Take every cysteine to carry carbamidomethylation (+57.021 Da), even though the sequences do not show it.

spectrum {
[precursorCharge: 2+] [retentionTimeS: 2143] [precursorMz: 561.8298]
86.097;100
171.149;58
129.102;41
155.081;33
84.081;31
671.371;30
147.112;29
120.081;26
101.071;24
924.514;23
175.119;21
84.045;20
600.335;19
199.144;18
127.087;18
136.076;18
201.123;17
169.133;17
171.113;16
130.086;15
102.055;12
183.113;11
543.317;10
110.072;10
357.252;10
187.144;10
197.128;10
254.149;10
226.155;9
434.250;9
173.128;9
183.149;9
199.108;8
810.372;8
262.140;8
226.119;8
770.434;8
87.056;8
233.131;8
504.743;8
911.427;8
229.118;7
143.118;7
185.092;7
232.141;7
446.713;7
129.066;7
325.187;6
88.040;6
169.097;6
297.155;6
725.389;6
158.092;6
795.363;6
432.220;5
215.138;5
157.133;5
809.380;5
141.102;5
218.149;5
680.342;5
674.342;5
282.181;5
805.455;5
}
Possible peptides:
* VVGPVAGPAIDK: 99%
Mods: none | Error: +0.5 ppm | Share of listed intensity explained: 49% | From protein: H(+)-exporting diphosphatase (PANT1444_LOCUS512, A0A7S0H5I9) | Organism: Phaeocystis antarctica | Precursor neutral mass: 1121.645 Da | Order not shown by the fragments: P8-I10
Peak identities: 86.097: L/I immonium | 171.149: a2 | 129.102: y1-H2O | 84.081: K-NH3 immonium | 671.371: y7 | 147.112: y1 | 924.514: y10 | 600.335: y6 | 199.144: b2 | 130.086: y1-NH3 | 543.317: y5 | 254.149: int(VGP) | 434.250: y9++ | 262.140: y2 | 226.119: int(AGP) | 770.434: y8 | 325.187: int(GPVA) | 88.040: D immonium | 297.155: int(AGPA) | 282.181: int(PAI)

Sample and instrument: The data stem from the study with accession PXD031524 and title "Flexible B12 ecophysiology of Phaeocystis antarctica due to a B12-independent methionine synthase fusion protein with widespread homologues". Species of origin: Phaeocystis antarctica. The sample was digested using trypsin. The instrument used was Q Exactive.